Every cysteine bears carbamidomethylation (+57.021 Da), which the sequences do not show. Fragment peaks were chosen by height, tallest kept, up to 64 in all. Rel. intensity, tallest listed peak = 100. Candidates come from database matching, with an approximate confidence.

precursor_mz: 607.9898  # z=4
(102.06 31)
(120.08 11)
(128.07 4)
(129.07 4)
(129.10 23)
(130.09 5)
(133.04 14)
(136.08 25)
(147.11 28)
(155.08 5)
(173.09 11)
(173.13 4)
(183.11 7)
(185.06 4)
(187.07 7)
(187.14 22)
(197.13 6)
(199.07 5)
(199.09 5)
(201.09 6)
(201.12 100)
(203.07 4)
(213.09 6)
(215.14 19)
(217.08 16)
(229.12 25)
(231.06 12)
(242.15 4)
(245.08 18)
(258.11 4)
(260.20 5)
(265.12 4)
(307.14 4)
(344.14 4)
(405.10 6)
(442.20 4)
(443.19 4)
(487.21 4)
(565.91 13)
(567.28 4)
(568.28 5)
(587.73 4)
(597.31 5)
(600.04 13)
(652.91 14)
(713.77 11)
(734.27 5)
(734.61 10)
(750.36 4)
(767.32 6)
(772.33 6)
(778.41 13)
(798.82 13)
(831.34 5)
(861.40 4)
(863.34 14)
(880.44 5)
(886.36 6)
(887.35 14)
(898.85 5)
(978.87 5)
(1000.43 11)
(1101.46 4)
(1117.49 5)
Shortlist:
  DLDECAEGLHDCESRGM[+15.9949]MCK: 60%
  DLDECAEGLHDCESRGMM[+15.9949]CK: 35%
Too few site-determining ions to place the modification firmly.
Protein match: Fibrillin-2 (FBN2, P35556) | Precursor neutral mass: 2427.930 Da
Peak annotations, assuming the first: immonium E = 102.06, y1-H2O = 129.10, y1-NH3 = 130.09, immonium C(cam) = 133.04, y1 = 147.11, a2 = 201.12, b2 = 229.12, internal AEG = 258.11, y2 = 307.14, b3 = 344.14, internal DEC = 405.10, y7^2 = 443.19, y9^2 = 587.73, y16^3 = 652.91, y11^2 = 713.77, y18^3 = 734.27, y18^3 13C = 734.61, y13^2 = 798.82, y14-CH4SO^2 = 831.34, y14^2 = 863.34, y15^2 = 898.85, y16^2 = 978.87

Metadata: Sample source (organism): Homo sapiens. Recorded for this sample: material: colorectal tissue, microdissected cells (FFPE); clinical group: cancer. Proteolytic enzyme: trypsin. These are HCD spectra.